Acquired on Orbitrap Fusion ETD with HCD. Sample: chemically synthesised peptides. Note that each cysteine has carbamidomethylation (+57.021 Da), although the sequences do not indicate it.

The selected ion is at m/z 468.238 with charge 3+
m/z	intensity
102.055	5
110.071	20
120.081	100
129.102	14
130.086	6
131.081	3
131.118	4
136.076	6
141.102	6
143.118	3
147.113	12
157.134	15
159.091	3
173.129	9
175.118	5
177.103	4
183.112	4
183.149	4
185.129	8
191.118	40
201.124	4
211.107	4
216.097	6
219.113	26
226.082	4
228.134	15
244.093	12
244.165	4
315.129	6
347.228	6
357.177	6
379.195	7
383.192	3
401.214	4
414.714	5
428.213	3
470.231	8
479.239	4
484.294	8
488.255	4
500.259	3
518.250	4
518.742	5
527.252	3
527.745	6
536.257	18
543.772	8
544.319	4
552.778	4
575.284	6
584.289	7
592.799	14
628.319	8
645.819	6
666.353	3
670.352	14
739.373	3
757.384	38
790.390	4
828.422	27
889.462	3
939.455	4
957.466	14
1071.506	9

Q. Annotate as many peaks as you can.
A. y1 +K (147.11); y3 +SL (347.23); y6 +GEH (670.35); y7 +S (757.38); y7++ (379.20); y8 +A (828.42); y8++ (414.71); y9 +E (957.47); y9++ (479.24); y10 +N (1071.51); y10++ (536.26); y11++ +L (592.80); y12++ +A (628.32); b2 +FA (219.11); b5 +LNE (575.28); y1-H2O (129.10); y1-NH3 (130.09); y7-H2O (739.37); y9-H2O (939.46); y9-H2O++ (470.23); y10-H2O++ (527.25); y10-NH3++ (527.75); y11-NH3++ (584.29); a2 (191.12); internal AL-CO (157.13); internal SL-CO (173.13); internal SL-H2O (183.11); internal AL (185.13); internal SL (201.12); internal ASG (216.10); internal NE-H2O (226.08); internal LN (228.13); internal NE (244.09); internal NEA (315.13); internal LNE (357.18); internal ALNE (428.21); immonium E (102.06); immonium H (110.07); immonium F (120.08)

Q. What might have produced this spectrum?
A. FALNEASGEHSLK
Estimated confidence: 99%
Other contenders: none

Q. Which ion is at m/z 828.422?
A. The peak at m/z 828.422 is the ion y8, which here means the last 8 residues (ASGEHSLK), charge 1+.

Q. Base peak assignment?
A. Peak at m/z 120.081, assigned immonium F: the immonium ion of phenylalanine.

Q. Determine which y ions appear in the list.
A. y1, y3, y6, y7, y8, y9, y10, y11 and y12.

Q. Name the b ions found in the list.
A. b2 and b5.